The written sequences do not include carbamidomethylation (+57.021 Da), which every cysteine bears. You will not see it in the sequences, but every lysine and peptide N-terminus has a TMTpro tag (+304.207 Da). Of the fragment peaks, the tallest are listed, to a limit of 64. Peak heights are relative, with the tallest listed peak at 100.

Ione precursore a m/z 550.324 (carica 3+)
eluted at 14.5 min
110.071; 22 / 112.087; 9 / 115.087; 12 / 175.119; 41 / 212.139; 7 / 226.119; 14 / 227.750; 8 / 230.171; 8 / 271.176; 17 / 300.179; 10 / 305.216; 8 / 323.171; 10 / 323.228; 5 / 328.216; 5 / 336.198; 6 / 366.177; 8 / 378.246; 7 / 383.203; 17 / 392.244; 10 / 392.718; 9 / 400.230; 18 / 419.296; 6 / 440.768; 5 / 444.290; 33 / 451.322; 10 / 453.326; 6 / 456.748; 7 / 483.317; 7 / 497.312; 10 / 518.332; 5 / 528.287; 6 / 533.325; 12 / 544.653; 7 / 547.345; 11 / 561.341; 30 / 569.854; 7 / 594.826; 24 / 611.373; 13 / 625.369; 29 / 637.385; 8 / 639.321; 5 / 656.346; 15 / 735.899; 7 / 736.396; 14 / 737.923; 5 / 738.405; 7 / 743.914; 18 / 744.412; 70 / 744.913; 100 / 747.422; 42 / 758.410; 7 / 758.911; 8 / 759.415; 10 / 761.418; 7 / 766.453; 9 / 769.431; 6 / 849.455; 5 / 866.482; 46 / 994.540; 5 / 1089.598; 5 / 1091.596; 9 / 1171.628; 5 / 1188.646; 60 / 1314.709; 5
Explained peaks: 1188.646 y_10, 866.482 y_7, 175.119 y_1, 561.341 b_7++, 625.369 b_8++, 594.826 y_10++, 400.230 y_3, 271.176 b_2-NH3++, 383.203 y_3-NH3, 656.346 y_5, 226.119 int. PQ, 497.312 b_6++, 323.171 int. PPQ, 392.244 b_4++, 112.087 imm(R-NH3), 1091.596 y_9, 766.453 b_4-NH3, 305.216 intact tag, 544.653 parent-NH3+++, 528.287 y_4, 769.431 y_6, 440.768 b_5++, 639.321 y_5-NH3, 1171.628 y_10-NH3, 328.216 b_3++, 994.540 y_8, 737.923 b_10++, 849.455 y_7-NH3
Putative IDs:
1. RPPQPIQQPQR (prob. 99%)
Formula: C66[13C]7H122N22[15N]2O19
Monoisotopic mass: 1647.9494 Da
Explained intensity: 45%
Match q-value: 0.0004
From protein: Disintegrin and metalloproteinase domain-containing protein 10 (ADAM10, O14672)
Residues: 724-734
Protein's organism: Homo sapiens
Precursor neutral mass: 1647.950 Da
Order taken from the database: P9-Q10

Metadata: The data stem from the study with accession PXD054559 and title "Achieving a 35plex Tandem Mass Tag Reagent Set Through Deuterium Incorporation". Sampled organism(s): Homo sapiens. Experimental condition: material: cells. The peptides come from proteins digested with trypsin. How were the ions fragmented? By HCD.